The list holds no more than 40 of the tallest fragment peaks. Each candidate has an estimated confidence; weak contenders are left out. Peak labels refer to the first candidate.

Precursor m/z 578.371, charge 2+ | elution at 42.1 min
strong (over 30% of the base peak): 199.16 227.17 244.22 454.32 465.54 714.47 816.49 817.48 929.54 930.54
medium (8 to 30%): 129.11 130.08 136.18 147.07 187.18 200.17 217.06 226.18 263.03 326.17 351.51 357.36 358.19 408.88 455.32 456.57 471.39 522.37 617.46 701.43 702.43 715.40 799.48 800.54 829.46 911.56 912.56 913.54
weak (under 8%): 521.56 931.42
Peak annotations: 147.07 is y1, 701.43 is y6, 816.49 is y7, 408.88 is y7++, 929.54 is y8, 465.54 is y8++, 521.56 is y9++, 227.17 is b2, 129.11 is y1-H2O, 799.48 is y7-NH3, 911.56 is y8-H2O, 912.56 is y8-NH3, 199.16 is a2
Plausible peptides: {"LILDLLAEKK": 0.99}
Elemental formula: C54H98N12O15
Cleavages seen: 5 of 9
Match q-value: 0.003
Precursor neutral mass: 1154.727 Da
Residues the ladder does not order: L5-K9

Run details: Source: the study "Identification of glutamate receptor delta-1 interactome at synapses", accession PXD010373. Biological source: Mus musculus. The sample: strain: Swiss; material: brain synaptic membrane fraction; time: postnatal day 15; extract: immunoprecipitation, on-bead tryptic digest. The protease used was trypsin. Recorded with HCD fragmentation (instrument: Orbitrap Fusion Lumos). Expect fragment mass errors of up to 0.5 m/z.